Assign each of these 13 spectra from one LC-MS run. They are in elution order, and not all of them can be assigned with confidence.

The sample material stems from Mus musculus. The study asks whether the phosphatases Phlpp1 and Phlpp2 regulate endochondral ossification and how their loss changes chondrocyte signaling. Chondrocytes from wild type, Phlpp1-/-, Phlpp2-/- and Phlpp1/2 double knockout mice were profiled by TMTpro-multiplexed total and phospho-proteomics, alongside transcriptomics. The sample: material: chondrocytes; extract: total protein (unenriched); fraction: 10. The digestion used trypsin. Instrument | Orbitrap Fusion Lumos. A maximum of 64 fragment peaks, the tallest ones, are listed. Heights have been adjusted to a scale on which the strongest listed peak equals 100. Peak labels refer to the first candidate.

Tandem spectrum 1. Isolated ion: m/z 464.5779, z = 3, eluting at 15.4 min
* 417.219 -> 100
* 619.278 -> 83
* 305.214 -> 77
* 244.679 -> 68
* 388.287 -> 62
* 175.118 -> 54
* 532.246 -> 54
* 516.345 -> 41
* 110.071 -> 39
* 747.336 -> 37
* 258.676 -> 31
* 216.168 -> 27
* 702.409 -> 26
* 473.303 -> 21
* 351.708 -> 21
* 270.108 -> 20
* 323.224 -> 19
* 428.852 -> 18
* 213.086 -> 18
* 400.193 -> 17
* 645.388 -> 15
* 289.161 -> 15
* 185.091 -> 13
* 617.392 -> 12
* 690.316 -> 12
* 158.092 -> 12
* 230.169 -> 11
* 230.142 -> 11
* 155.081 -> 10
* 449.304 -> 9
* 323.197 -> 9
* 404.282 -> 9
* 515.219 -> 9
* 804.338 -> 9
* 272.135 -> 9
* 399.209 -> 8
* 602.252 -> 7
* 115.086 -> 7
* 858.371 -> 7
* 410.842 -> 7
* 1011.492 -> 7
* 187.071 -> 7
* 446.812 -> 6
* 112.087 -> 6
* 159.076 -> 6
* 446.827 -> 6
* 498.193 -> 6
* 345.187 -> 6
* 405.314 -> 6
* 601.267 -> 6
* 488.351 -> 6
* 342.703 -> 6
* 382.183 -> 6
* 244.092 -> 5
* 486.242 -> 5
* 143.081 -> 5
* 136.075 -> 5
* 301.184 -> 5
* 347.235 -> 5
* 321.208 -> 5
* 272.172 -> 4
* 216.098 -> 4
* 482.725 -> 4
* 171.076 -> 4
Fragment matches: imm. R-NH3 = 112.087; y1-NH3 = 158.092; y1 = 175.118; cleaved tag = 305.214; b1 = 404.282; a4 = 617.392; b4 = 645.388; b5 = 702.409
Top hit: (tmtpro)-VPGSGPC(cam)GAER selected as M+1 - 45%

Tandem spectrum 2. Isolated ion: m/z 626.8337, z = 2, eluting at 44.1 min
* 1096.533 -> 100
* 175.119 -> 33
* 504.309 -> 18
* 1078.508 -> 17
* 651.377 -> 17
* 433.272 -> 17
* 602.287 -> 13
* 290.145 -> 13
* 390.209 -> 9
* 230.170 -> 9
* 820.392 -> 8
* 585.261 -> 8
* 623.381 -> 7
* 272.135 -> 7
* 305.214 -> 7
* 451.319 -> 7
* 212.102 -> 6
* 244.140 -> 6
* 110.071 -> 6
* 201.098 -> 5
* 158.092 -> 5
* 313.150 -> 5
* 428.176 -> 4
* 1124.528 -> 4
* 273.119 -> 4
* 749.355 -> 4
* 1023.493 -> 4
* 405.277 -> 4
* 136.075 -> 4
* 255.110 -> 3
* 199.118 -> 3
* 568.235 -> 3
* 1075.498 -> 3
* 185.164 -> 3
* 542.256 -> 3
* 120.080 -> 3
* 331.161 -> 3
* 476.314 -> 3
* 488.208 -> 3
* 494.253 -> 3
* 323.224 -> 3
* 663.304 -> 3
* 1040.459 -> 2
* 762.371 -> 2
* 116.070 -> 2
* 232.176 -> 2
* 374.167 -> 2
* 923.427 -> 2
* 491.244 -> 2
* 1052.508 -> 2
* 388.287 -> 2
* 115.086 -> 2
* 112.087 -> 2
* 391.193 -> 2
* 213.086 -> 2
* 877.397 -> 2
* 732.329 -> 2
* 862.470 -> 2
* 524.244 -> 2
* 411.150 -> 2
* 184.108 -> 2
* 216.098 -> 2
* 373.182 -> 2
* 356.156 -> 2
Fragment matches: imm. R-NH3 = 112.087; imm. F = 120.080; y1-NH3 = 158.092; y1 = 175.119; y2-H2O = 272.135; y2-NH3 = 273.119; y2 = 290.145; cleaved tag = 305.214; internal PNT = 313.150; y3-H2O = 373.182; y3-NH3 = 374.167; y3 = 391.193; a1 = 405.277; internal PNTN(deam) = 428.176; b1 = 433.272; a2 = 476.314; y4-NH3 = 488.208; b2 = 504.309; y5-NH3 = 585.261; y5 = 602.287; a3 = 623.381; b3 = 651.377; y6-NH3 = 732.329; y6 = 749.355; y7 = 820.392; b5 = 862.470
Top hit: (tmtpro)-QAFPNTN(deam)R - 99%
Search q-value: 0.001

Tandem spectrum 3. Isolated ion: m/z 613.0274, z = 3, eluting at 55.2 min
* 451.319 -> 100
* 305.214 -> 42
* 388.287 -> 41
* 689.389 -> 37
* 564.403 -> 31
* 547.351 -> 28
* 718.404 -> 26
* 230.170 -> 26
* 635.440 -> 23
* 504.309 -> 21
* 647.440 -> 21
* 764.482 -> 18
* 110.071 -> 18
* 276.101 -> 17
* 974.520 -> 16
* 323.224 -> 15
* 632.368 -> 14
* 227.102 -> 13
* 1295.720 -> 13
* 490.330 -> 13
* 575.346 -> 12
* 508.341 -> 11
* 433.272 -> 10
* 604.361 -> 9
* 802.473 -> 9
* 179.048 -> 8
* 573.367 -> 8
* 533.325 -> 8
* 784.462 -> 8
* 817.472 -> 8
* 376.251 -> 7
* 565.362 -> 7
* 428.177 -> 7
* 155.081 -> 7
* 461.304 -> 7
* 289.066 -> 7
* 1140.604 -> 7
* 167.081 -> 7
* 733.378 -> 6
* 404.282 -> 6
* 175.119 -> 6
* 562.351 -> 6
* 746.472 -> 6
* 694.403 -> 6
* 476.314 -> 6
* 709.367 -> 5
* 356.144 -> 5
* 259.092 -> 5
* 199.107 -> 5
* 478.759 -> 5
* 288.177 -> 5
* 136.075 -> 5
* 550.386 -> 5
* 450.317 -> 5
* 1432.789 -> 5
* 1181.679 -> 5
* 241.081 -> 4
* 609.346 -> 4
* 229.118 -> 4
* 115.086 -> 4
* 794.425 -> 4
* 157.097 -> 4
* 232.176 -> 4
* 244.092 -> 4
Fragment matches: internal AGD = 244.092; cleaved tag = 305.214; internal PSAGD = 428.177; y1 = 451.319; b8-H2O^2+ = 478.759; b2 = 490.330; b3 = 547.351; y2 = 564.403; y3 = 635.440; y4-H2O = 746.472; y4 = 764.482; b6-H2O = 784.462; b6 = 802.473; b8 = 974.520
Top hit: K(tmtpro)GGPSAGDVEAIK(tmtpro) - 95%
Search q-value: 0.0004

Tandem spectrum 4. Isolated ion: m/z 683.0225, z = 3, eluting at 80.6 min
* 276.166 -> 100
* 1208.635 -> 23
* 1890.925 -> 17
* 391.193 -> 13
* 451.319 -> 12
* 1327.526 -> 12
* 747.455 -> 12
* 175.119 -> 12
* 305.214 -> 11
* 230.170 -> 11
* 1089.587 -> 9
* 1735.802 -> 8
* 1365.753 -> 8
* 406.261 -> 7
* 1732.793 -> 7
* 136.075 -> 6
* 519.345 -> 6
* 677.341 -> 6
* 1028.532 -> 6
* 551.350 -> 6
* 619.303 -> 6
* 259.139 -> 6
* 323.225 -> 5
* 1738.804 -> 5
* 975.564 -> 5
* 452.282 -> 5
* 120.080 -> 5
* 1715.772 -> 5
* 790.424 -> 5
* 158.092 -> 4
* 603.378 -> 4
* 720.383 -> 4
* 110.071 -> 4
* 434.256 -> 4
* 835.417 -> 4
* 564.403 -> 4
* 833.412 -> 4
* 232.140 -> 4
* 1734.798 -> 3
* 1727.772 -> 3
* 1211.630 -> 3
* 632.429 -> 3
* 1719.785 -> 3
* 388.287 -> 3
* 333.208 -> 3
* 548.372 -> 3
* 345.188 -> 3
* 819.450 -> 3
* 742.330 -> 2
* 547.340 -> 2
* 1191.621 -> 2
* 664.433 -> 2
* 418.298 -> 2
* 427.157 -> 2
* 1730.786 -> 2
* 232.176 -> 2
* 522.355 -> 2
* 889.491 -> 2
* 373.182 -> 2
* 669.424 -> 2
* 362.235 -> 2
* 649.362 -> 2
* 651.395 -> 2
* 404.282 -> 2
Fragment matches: imm. Y = 136.075; cleaved tag = 305.214; a1 = 406.261; b1 = 434.256; y1 = 451.319; a2 = 519.345; b2 = 547.340; y2 = 564.403; precursor-NH3^3+ = 677.341
Top hit: (tmtpro)-EIYTMDSTTDIK(tmtpro) and a sodium ion in place of a proton (+21.982 Da), position not fixed by the fragments - 35%

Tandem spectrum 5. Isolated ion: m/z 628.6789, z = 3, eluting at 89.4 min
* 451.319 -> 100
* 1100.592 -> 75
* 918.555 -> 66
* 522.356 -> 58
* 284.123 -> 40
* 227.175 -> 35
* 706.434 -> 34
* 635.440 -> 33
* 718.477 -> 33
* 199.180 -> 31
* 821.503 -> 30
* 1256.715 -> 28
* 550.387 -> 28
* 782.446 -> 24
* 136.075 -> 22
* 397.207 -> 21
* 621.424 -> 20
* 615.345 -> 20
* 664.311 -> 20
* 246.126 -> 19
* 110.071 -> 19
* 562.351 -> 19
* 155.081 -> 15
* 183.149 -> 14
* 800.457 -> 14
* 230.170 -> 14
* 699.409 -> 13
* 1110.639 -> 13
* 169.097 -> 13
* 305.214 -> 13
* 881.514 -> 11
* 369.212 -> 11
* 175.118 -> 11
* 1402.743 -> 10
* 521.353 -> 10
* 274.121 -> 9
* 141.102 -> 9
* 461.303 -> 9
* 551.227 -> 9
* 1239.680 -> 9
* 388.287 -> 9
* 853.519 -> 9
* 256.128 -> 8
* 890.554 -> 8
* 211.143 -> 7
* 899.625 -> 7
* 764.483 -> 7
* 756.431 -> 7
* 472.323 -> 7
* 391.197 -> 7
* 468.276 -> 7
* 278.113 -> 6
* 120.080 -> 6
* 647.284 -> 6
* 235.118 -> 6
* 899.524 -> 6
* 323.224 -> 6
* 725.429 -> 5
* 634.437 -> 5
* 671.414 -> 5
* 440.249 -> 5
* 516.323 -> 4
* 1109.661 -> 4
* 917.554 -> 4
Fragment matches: imm. Y = 136.075; a2 = 246.126; internal SPA = 256.128; b2 = 274.121; cleaved tag = 305.214; internal IYN = 391.197; y1 = 451.319; y2 = 550.387; b4 = 551.227; y3 = 621.424; b5-NH3 = 647.284; b5 = 664.311; y4 = 718.477
Top hit: C(cam)IYNLLQSSSPAVK(tmtpro) - 99%
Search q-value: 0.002

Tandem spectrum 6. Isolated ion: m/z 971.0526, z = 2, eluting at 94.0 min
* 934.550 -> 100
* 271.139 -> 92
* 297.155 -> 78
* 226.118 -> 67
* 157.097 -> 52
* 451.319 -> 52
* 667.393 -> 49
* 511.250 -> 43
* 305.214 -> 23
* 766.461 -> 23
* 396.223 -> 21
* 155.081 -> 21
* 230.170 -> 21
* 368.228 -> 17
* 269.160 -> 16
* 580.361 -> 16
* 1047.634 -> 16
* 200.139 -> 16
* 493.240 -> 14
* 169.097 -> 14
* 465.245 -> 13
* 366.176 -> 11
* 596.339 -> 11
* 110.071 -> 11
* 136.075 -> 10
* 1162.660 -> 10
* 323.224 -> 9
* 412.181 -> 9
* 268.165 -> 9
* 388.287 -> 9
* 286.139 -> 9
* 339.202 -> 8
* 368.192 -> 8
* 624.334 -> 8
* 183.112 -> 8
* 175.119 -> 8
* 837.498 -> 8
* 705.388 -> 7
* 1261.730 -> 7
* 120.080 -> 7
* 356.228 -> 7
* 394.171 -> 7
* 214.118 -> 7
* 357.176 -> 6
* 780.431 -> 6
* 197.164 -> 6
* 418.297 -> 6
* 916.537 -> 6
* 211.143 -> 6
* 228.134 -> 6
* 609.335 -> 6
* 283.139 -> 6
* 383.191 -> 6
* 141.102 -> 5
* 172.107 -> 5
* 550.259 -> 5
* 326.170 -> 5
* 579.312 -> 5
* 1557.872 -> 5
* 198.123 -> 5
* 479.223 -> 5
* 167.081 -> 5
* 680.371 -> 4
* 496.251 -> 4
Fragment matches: internal PA-CO = 141.102; internal PG = 155.081; b2 = 157.097; internal PA = 169.097; internal NL-CO = 200.139; internal LP = 211.143; internal VN = 214.118; internal PGA = 226.118; internal NL = 228.134; internal LPG = 268.165; b3 = 271.139; internal AVD = 286.139; internal PGAA = 297.155; cleaved tag = 305.214; internal DLP = 326.170; internal LPGA = 339.202; internal AAVD = 357.176; internal PGAAV = 396.223; y1 = 451.319; internal PGAAVD = 511.250; y2 = 580.361; b7 = 609.335; y3 = 667.393; b8 = 680.371; y4 = 766.461; y5 = 837.498; y6-H2O = 916.537; y6 = 934.550; y7 = 1047.634; y8 = 1162.660; y9 = 1261.730; y13 = 1557.872
Top hit: GVNLPGAAVDLPAVSEK(tmtpro) - 99%
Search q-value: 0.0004

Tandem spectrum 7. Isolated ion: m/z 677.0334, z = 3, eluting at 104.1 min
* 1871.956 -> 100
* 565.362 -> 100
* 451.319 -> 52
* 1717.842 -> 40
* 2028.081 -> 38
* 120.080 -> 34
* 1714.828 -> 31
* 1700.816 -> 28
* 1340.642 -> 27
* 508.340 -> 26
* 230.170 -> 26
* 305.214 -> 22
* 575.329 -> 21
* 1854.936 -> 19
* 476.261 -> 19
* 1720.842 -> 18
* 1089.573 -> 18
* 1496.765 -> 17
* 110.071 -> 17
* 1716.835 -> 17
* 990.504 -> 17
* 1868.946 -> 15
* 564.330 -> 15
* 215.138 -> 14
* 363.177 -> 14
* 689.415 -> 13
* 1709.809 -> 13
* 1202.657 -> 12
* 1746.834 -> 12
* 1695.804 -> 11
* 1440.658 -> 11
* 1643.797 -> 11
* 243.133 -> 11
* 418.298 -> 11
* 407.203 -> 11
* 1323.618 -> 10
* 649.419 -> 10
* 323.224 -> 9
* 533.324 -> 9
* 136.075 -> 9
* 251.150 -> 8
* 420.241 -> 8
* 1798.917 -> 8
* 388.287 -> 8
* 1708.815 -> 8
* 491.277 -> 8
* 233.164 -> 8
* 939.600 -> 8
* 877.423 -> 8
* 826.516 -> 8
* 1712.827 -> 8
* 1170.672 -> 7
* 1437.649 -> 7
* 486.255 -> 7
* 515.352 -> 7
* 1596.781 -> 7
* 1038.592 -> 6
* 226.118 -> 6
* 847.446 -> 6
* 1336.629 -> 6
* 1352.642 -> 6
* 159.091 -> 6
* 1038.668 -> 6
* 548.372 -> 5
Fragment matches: none made
Top hit: no reliable match

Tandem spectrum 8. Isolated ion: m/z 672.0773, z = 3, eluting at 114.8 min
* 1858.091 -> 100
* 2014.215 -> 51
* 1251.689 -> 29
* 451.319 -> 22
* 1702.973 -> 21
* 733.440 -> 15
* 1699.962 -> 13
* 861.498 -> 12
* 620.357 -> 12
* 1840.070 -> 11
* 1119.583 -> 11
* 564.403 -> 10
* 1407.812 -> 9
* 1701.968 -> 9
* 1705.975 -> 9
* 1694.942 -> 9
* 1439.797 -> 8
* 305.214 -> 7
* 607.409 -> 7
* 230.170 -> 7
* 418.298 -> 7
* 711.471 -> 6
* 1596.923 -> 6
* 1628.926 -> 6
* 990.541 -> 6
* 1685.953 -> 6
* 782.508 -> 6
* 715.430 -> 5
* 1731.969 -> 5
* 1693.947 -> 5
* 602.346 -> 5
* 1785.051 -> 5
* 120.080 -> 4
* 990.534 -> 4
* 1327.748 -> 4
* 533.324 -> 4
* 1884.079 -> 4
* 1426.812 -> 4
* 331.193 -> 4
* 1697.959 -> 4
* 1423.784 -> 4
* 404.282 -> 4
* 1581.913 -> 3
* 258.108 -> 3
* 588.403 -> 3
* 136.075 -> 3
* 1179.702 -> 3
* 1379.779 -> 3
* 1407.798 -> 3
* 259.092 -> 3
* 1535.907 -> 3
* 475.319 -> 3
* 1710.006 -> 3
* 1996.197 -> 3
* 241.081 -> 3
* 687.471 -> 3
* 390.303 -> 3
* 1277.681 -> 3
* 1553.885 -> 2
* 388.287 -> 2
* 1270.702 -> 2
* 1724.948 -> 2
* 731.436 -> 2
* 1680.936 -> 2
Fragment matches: cleaved tag = 305.214; a1 = 390.303; b1 = 418.298; y1 = 451.319; b2 = 475.319; b3 = 588.403; y3 = 607.409; b4 = 687.471; y10 = 1327.748; b11 = 1407.812; y11 = 1426.812; y13 = 1596.923; precursor = 2014.215
Top hit: (tmtpro)-LGLVGVNLSLDGVK(tmtpro) plus a sodium ion in place of a proton (+21.982 Da), site not determined - 40%

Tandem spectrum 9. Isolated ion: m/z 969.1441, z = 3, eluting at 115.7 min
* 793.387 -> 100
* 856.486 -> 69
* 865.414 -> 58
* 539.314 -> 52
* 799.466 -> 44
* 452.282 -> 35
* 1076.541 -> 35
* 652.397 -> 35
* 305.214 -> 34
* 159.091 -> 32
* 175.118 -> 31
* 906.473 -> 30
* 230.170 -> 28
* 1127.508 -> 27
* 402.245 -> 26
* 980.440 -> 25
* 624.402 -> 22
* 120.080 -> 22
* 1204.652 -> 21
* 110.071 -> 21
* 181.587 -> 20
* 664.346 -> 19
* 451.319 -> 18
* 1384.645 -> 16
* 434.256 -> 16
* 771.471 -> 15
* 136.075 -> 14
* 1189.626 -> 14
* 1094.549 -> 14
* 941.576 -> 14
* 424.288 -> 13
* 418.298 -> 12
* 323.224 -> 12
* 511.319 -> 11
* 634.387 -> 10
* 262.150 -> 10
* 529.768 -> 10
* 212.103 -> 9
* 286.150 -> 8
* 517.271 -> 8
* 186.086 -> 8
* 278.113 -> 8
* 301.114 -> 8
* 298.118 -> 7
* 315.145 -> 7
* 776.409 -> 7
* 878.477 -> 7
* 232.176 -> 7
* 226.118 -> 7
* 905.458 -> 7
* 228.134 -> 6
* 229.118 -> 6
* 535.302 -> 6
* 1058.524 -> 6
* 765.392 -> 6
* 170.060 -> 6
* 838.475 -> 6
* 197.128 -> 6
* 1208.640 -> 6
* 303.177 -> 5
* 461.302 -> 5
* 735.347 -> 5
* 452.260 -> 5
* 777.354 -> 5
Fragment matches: imm. F = 120.080; imm. Y = 136.075; imm. W = 159.091; y1 = 175.118; internal QG = 186.086; internal VQ = 228.134; internal NY = 278.113; y2-NH3 = 286.150; internal N(deam)AN = 301.114; y2 = 303.177; cleaved tag = 305.214; internal WQ = 315.145; y3 = 402.245; b1 = 434.256; y4 = 517.271; b2 = 535.302; b3 = 664.346; a4 = 765.392; y6-NH3 = 777.354; b4 = 793.387; y7 = 865.414; a5 = 878.477; b5 = 906.473; y8 = 980.440; b7-H2O = 1076.541; b7 = 1094.549; y9 = 1127.508; b8-H2O = 1189.626; y12 = 1384.645
Top hit: (tmtpro)-ETEEITSLWQGSLFN(deam)ANYDVQR - 99%
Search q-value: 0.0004

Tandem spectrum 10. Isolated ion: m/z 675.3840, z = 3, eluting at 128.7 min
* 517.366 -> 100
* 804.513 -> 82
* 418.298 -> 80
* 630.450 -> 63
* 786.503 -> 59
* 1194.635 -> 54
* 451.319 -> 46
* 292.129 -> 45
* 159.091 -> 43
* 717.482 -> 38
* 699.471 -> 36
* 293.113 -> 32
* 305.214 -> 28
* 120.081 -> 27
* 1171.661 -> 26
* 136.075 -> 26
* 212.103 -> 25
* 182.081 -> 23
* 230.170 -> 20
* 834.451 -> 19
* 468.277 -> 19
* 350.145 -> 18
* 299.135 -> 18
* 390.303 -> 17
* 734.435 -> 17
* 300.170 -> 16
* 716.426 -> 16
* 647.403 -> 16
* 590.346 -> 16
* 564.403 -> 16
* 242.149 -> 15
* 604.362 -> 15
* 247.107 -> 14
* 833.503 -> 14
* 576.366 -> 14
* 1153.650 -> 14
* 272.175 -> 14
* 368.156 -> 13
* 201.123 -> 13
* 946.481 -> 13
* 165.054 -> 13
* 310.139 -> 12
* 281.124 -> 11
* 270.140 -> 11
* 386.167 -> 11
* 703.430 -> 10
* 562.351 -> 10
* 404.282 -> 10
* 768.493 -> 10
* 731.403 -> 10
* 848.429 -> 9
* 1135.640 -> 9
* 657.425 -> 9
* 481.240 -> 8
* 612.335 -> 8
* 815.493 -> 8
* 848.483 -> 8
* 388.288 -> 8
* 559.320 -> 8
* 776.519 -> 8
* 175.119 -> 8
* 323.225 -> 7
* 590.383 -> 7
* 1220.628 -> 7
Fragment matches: imm. Y = 136.075; imm. W = 159.091; y1 = 182.081; internal LS = 201.123; internal PN = 212.103; internal LQ = 242.149; internal LW-CO = 272.175; internal SPN-H2O = 281.124; y2-H2O = 292.129; y2-NH3 = 293.113; internal SPN = 299.135; internal LW = 300.170; cleaved tag = 305.214; y2 = 310.139; internal SSPN = 386.167; a1 = 390.303; b1 = 418.298; b2 = 517.366; internal PNSSIL = 612.335; b3 = 630.450; b4-H2O = 699.471; b4 = 717.482; a5 = 776.519; b5-H2O = 786.503; b5 = 804.513; b9-H2O = 1171.661; y10 = 1220.628
Top hit: (tmtpro)-LVLSSPNSSILWLQY - 99%
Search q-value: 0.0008

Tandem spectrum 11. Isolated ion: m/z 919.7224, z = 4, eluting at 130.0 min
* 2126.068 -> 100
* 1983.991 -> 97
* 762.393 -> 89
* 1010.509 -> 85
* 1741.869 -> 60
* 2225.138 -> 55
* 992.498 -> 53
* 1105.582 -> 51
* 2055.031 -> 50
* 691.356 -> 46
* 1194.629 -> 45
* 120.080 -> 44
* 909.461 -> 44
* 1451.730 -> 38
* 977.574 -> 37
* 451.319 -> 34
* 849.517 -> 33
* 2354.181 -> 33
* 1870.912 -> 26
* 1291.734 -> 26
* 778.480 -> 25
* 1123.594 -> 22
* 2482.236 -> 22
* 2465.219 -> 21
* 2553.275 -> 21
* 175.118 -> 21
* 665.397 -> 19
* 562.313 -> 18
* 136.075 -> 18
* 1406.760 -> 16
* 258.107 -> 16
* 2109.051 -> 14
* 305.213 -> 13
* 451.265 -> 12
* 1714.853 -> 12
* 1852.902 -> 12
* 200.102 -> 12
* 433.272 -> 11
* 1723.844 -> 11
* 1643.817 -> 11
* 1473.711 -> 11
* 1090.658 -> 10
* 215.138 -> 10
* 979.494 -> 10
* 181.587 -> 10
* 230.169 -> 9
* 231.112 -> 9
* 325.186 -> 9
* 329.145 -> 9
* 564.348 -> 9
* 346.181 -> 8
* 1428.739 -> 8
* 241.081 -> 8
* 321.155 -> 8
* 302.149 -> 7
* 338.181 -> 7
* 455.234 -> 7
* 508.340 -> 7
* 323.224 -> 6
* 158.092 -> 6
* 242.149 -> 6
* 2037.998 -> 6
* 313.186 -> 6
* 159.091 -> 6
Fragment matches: imm. F = 120.080; imm. Y = 136.075; y1-NH3 = 158.092; y1 = 175.118; internal AQ = 200.102; internal TL = 215.138; internal LQ = 242.149; internal QE = 258.107; cleaved tag = 305.213; internal LAQ = 313.186; y2-NH3 = 321.155; internal AQE = 329.145; y2 = 338.181; b1 = 433.272; y3 = 451.265; b2 = 562.313; y4 = 564.348; y5 = 665.397; b3 = 691.356; b4 = 762.393; y6 = 778.480; y7 = 849.517; b5 = 909.461; y8 = 977.574; y17^2+ = 992.498; b6 = 1010.509; y9 = 1090.658; b7-H2O = 1105.582; b7 = 1123.594; b8 = 1194.629; y11 = 1291.734; y12 = 1406.760; b10 = 1451.730; y15-H2O = 1723.844; y15 = 1741.869; y16-H2O = 1852.902; y16 = 1870.912; y17 = 1983.991; y18-NH3 = 2037.998; y18 = 2055.031; y19-NH3 = 2109.051; y19 = 2126.068; y20 = 2225.138; y21 = 2354.181; y22-NH3 = 2465.219; y22 = 2482.236; y23 = 2553.275
Top hit: (tmtpro)-QEEAFTLAQEVAALEPTDDNSLQALTILYR plus a sodium ion in place of a proton (+21.982 Da), site not determined - 90%

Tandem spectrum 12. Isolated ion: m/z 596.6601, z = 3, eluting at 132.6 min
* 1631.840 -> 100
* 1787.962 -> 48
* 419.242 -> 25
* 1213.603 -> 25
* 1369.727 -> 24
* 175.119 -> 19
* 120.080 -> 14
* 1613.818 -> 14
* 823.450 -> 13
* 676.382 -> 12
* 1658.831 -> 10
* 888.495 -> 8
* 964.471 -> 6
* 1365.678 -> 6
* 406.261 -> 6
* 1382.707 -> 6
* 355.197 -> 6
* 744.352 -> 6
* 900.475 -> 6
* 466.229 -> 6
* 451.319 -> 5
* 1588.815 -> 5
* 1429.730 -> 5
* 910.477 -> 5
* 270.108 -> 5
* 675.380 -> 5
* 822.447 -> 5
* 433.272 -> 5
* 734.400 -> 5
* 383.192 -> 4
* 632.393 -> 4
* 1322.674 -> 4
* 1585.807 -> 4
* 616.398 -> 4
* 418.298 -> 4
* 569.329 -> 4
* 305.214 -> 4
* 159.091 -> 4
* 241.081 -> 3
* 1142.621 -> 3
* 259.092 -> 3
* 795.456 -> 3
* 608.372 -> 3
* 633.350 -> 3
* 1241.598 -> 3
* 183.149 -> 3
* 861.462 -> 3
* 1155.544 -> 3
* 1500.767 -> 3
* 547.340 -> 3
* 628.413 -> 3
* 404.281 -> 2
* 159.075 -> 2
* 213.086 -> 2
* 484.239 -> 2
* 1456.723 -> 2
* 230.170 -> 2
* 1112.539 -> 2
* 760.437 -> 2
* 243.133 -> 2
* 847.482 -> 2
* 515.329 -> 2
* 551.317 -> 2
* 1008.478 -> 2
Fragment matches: imm. F = 120.080; y1 = 175.119; cleaved tag = 305.214; b1 = 406.261; y3 = 419.242; b3 = 616.398; y6 = 760.437; y7 = 888.495; b5 = 900.475; y8-NH3 = 1008.478; y9-NH3 = 1155.544; y11-NH3 = 1365.678; b9 = 1369.727; y11 = 1382.707; b10 = 1500.767; precursor = 1787.962
Top hit: (tmtpro)-TPLFDQIIDMLR + a sodium ion in place of a proton (+21.982 Da) (site open) - 90%

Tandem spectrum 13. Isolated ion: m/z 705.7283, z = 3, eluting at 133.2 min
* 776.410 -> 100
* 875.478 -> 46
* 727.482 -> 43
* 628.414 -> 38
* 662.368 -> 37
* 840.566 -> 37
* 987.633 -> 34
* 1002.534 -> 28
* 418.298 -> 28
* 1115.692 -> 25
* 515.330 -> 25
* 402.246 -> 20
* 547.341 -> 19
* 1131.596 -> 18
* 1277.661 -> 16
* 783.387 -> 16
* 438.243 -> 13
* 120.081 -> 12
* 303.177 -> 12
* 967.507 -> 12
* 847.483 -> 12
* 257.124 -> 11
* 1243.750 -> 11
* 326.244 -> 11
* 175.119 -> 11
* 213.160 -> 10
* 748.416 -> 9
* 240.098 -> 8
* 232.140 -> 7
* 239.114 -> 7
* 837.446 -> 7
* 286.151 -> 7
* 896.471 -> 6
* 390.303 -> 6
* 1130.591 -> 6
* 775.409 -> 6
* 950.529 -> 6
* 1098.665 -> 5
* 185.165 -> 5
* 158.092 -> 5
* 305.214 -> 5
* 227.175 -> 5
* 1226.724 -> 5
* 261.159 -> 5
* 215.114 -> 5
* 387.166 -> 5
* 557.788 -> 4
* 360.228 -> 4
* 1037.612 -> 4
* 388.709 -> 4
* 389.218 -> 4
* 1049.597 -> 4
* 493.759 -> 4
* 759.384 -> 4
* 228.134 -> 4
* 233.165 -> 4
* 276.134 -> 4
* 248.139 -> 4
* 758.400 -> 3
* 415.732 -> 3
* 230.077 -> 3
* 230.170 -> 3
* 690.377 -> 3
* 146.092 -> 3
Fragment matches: imm. F = 120.081; y1-NH3 = 158.092; y1 = 175.119; cleaved tag = 305.214; y6 = 690.377; b4 = 783.387; y7 = 837.446; b5 = 896.471; y8 = 950.529; b6 = 967.507; y9 = 1049.597
Top hit: (tmtpro)-TVM(diox)DLAVVLFETATLR - 35%